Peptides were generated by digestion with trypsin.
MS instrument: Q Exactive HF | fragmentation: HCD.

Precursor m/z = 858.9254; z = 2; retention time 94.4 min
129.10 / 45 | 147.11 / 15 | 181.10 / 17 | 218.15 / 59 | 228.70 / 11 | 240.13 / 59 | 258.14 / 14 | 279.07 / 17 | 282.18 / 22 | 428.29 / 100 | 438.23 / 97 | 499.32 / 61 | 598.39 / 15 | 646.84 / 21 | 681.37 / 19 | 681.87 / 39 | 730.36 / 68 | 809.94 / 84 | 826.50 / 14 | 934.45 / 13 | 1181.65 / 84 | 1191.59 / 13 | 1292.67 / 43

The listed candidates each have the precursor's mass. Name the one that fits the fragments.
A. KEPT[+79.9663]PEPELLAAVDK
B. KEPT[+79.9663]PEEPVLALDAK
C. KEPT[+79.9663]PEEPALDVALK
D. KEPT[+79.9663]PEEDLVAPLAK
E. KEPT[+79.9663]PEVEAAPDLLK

Option D, KEPT[+79.9663]PEEDLVAPLAK. The number of matched b and y ions is 4 for A, 6 for B, 5 for C, 9 for D and 4 for E.

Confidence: almost certain
Marked peaks:
129.10 → y1-18
147.11 → y1
218.15 → y2
240.13 → b2-18
258.14 → b2
279.07 → int(PT[+79.9663])
282.18 → int(APL)
428.29 → y4
438.23 → b4-98
499.32 → y5
598.39 → y6
681.37 → y13-98^2
730.36 → y13^2
809.94 → parent-98^2
826.50 → y8
1181.65 → y11
1191.59 → b11-98